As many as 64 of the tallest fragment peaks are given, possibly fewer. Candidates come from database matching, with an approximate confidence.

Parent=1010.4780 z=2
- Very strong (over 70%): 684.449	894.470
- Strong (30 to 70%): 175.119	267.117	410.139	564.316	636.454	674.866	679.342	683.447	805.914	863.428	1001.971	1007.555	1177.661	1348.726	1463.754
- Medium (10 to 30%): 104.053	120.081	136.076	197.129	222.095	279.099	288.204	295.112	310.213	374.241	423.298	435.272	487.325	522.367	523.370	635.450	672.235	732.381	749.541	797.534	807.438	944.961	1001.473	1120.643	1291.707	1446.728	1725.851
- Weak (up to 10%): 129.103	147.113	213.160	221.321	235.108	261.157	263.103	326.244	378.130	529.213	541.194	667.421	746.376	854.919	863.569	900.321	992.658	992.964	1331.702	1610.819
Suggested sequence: MYDFDGNGLISKDEFIR (prob. 99%)
Elemental formula: C90H134N22O29S; Intensity explained: 69%; Bond coverage: 16 of 16; From protein: Dual oxidase 1 (DUOX1, Q9NRD9); Protein positions: 862-878; Taxon: Homo sapiens; Observed mass: 2018.941 Da; Residues whose order the peaks leave open: none
Fragment matches: 104.053 M immonium, 120.081 F immonium, 136.076 Y immonium, 175.119 y1+, 235.108 internal DF-CO, 263.103 internal DF, 267.117 a2+, 279.099 internal YD, 288.204 y2+, 295.112 b2+, 378.130 internal DFD, 410.139 b3+, 435.272 y3+, 541.194 internal YDFD, 564.316 y4+, 672.235 b5+, 674.866 y12++, 679.342 y5+, 732.381 y13++, 805.914 y14++, 807.438 y6+, 854.919 y15-NH3++, 863.428 y15++, 894.470 y7+, 900.321 b8+, 944.961 y16++, 1001.473 p-H2O++, 1001.971 p-NH3++, 1007.555 y8+, 1120.643 y9+, 1177.661 y10+, 1291.707 y11+, 1331.702 y12-NH3+, 1348.726 y12+, 1446.728 y13-NH3+, 1463.754 y13+, 1610.819 y14+, 1725.851 y15+

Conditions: This one is from Homo sapiens. The sample: material: bladder tissue; method: LC-MS/MS, Q Exactive HF. enzyme=trypsin. MS/MS fragmentation: HCD.